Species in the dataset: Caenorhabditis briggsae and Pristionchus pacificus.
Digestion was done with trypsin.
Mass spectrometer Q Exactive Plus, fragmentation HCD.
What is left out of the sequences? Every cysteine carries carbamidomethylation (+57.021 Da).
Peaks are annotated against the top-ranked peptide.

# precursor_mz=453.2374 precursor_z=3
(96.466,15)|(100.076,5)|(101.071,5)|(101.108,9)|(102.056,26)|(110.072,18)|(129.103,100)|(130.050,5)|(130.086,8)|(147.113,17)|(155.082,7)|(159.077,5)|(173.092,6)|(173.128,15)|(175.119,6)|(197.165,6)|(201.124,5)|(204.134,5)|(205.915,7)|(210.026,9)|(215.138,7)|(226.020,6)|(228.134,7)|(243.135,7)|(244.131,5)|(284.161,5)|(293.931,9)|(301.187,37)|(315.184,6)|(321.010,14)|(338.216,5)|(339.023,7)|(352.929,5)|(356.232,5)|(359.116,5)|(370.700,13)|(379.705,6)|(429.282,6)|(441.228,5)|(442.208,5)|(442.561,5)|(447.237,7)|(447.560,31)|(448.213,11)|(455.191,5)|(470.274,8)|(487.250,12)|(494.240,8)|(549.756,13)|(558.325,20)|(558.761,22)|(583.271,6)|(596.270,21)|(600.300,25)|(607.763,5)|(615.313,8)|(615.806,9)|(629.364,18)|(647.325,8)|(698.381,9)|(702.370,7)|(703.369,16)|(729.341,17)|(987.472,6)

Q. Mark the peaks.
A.
- 147.11: y1 +K
- 204.13: y2 +G
- 301.19: y3 +P
- 429.28: y4 +K
- 558.33: y5 +E
- 629.36: y6 +A
- 315.18: y6(2+)
- 379.71: y7(2+) +E
- 987.47: y10 +GGD
- 494.24: y10(2+)
- 558.76: y11(2+) +E
- 600.30: b6
- 729.34: b7 +E
- 129.10: y1-H2O
- 130.09: y1-NH3
- 284.16: y3-NH3
- 370.70: y7-H2O(2+)
- 549.76: y11-H2O(2+)
- 583.27: b6-NH3
- 101.11: a1
- 447.24: p-H2O(3+)
- 447.56: p-NH3(3+)
- 155.08: int. PG
- 215.14: int. LE-CO
- 243.14: int. LE
- 102.06: imm(E)

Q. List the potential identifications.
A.
* KLEGGDEAEKPGK (0.99)